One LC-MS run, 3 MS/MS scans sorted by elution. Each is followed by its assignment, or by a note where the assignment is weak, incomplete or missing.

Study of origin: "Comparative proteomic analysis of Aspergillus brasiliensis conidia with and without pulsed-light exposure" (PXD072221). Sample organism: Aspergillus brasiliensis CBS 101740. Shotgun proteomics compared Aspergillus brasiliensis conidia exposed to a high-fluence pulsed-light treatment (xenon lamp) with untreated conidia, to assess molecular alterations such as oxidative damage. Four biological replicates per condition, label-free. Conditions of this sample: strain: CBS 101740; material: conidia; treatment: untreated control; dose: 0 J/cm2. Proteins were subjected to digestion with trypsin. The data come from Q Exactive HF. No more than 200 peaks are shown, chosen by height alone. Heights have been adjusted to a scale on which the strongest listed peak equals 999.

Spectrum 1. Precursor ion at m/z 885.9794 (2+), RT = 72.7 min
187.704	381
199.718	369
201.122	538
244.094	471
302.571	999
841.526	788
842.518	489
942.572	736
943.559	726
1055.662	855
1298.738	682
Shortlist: {"VENENELTGVLNVAIR selected as M+1": 0.90}
Peak annotations: y8 = 841.526; y9 = 942.572; y10 = 1055.662; y12 = 1298.738; a2 = 201.122; internal-EN = 244.094

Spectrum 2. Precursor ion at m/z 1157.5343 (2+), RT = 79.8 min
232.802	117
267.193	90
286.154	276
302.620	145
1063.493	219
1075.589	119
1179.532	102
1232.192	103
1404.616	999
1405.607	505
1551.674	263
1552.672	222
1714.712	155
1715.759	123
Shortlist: {"VWLAEYFPEDSNGGNLSMAGR selected as M+1": 0.60, "another sequence or form": 0.40}
Peak annotations: y11 = 1063.493; y14 = 1404.616; y15 = 1551.674; b2 = 286.154; y15 isotope = 1552.672

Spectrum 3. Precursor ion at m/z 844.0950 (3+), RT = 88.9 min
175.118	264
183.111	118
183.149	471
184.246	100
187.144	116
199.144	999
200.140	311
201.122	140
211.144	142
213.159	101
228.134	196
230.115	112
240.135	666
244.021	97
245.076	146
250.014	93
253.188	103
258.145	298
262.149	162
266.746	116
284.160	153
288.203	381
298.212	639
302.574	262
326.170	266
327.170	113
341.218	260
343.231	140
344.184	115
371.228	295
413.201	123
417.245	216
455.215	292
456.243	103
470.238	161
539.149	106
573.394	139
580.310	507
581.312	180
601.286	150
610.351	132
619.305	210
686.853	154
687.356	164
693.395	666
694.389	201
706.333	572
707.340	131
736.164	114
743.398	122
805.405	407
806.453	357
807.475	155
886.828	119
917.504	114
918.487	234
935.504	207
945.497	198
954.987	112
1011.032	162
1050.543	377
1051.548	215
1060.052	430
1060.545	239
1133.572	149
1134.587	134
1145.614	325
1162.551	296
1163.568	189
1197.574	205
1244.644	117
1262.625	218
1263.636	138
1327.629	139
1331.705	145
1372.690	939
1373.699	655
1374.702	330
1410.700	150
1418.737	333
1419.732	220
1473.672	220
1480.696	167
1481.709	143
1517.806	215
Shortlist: {"GTVLIETISAAFEM[Oxidation]DEIIYELR selected as M+1": 0.99}
Peak annotations: y1 = 175.118; y2 = 288.203; y3 = 417.245; y4 = 580.310; y5 = 693.395; y7 = 935.504; y8 = 1050.543; y9 = 1197.574; y11 = 1473.672; b3 = 258.145; b4 = 371.228; y7-H2O = 917.504; y7-NH3 = 918.487; y10-CH4SO = 1262.625; b3-H2O = 240.135; a4 = 343.231; internal-SAA = 230.115; internal-IET-H2O = 326.170; internal-IET = 344.184; internal-IET-H2O isotope = 327.170; y4 isotope = 581.312; y8 isotope = 1051.548; y10-CH4SO isotope = 1263.636